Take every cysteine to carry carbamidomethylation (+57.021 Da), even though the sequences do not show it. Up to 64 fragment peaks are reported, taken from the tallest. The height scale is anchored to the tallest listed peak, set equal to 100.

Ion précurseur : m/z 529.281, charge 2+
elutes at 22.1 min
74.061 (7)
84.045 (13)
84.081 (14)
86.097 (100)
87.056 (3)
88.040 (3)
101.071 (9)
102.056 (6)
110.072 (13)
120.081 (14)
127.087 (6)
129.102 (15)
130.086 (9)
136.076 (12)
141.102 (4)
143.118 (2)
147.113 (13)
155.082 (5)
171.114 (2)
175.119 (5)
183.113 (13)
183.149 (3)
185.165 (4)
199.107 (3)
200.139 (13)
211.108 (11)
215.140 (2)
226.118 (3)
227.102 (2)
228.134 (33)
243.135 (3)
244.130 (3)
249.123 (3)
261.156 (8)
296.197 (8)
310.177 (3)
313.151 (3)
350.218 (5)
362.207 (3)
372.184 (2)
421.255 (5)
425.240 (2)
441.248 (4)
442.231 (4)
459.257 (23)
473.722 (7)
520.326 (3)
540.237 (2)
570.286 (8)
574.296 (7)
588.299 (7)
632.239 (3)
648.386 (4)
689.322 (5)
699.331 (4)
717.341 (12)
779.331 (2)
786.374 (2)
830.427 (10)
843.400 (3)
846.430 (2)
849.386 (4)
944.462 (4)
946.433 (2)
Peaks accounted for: 86.097 is imm L/I, 228.134 is b2+, 459.257 is y4+, 129.102 is y1-H2O+, 84.081 is imm K-NH3, 147.113 is y1+, 200.139 is a2+, 84.045 is imm E-H2O, 717.341 is y6+, 211.108 is b2-NH3+, 830.427 is y7+, 130.086 is y1-NH3+, 261.156 is y2+, 570.286 is y5-H2O+, 588.299 is y5+, 74.061 is imm T, 102.056 is imm E, 699.331 is y6-H2O+, 441.248 is y4-H2O+, 944.462 is y8+, 442.231 is y4-NH3+, 362.207 is y3+, 199.107 is int. PT, 87.056 is imm N, 313.151 is int. PTN, 244.130 is y2-NH3+, 243.135 is int. IE, 227.102 is int. EP, 171.114 is int. PT-CO, 215.140 is int. IE-CO
Candidates, best first: {"LNIEEPTNK": 0.99}
Theoretical neutral mass: 1056.5451 Da; Share of listed intensity explained: 67%; Bonds covered: 8 of 8; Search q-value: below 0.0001; Precursor neutral mass: 1056.547 Da; Order taken from the database: none

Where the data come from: Enzymatic digestion was performed using trypsin. Which fragmentation method? HCD.